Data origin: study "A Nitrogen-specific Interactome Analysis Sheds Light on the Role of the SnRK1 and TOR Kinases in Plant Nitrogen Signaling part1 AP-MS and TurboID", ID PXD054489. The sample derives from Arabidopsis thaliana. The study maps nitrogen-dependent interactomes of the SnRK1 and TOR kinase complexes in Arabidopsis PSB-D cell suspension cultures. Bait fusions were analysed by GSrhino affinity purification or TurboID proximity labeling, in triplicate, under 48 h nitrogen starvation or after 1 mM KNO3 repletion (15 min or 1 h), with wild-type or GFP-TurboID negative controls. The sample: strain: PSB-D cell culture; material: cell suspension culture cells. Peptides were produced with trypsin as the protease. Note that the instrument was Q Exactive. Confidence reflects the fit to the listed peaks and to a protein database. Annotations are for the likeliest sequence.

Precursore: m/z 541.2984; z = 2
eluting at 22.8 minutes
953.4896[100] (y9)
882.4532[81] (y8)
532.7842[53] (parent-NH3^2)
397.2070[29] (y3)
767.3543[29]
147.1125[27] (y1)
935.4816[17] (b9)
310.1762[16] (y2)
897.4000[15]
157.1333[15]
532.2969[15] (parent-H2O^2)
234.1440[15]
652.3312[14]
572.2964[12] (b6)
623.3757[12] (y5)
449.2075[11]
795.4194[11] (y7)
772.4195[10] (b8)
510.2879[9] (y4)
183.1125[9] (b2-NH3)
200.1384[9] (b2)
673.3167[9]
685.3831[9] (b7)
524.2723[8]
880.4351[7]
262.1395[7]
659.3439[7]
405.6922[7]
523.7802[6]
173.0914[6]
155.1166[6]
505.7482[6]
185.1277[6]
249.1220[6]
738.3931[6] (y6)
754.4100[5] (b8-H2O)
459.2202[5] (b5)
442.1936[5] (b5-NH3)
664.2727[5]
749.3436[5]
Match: KASGDILSYK 0.99
PTMs: none | Calculated monoisotopic mass: 1080.5815 Da | Precursor mass error: +0.7 ppm | Cleavages seen: 9 of 9 | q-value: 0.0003 | Order not shown by the fragments: none